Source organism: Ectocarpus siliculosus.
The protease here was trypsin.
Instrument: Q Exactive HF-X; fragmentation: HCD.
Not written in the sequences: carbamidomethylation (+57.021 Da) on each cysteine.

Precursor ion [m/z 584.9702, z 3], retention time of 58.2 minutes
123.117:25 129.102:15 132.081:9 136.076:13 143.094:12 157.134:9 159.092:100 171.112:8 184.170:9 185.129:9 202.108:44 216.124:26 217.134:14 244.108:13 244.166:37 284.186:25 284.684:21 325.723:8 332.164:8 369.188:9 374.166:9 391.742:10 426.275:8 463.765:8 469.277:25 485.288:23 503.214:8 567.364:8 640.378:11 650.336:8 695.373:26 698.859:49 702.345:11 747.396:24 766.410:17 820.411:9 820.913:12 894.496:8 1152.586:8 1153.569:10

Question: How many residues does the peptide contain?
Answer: Residue count: 15.

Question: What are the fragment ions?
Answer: y1-H2O = 129.102 | imm W = 159.092 | b2 = 171.112 | GW internal = 244.108 | y2 = 244.166 | y4 = 469.277 | PFEE internal = 503.214 | y11²⁺ = 650.336 | y6 = 695.373 | y12²⁺ = 698.859 | PFEEKA internal = 702.345 | y7 = 766.410 | y14²⁺ = 820.411 | y14²⁺ iso1 = 820.913 | y10 = 1152.586

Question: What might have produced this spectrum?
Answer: IGWPFEEKAPEPQPK
Est. probability: 99%

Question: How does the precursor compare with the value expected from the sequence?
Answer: The mass error is +0.3 ppm, as the calculated m/z is 584.9700.

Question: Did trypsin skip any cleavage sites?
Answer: n = 1; after K8.

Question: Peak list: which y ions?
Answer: y2, y4, y6, y7, y10, y11, y12 and y14.